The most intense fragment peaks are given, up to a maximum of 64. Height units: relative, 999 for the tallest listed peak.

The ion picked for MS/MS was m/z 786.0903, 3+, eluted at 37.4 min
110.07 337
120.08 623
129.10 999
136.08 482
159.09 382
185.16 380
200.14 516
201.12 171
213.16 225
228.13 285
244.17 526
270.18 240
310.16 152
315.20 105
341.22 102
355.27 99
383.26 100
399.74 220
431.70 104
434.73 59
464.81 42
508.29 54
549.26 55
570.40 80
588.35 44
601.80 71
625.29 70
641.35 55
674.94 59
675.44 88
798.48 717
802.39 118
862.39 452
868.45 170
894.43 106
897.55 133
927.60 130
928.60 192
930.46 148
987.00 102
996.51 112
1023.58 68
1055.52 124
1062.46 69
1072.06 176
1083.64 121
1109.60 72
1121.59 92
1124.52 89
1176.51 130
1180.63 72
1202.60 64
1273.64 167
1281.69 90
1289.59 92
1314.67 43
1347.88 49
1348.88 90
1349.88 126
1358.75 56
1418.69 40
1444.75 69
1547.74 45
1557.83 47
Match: KQDTVETPVGFAWVPLLKDGR [0.90]
Elemental formula: C108H170N28O31 | Bonds covered: 7 of 20 | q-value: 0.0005 | From protein: Dedicator of cytokinesis protein 11 (DOCK11, Q5JSL3) | Location: 747-767 | Neutral mass: 2355.249 Da | Residues whose order the peaks leave open: K1-T7, P8-V9, G10-F11, P15-L16, L17-R21
Ions assigned:
- b2-18^2, 120.08
- imm(W), 159.09
- internal-LLK, 355.27
- y7^2, 399.74
- y5, 588.35
- b11^2, 601.80
- y7, 798.48
- b7, 802.39
- y8, 897.55
- y9, 1083.64
- b11, 1202.60
- b12, 1273.64
- y12, 1358.75

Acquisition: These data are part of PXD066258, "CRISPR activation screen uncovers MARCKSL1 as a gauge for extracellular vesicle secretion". Sample source (organism): Homo sapiens. The proteins were cleaved with trypsin. Precursor fragmentation: HCD.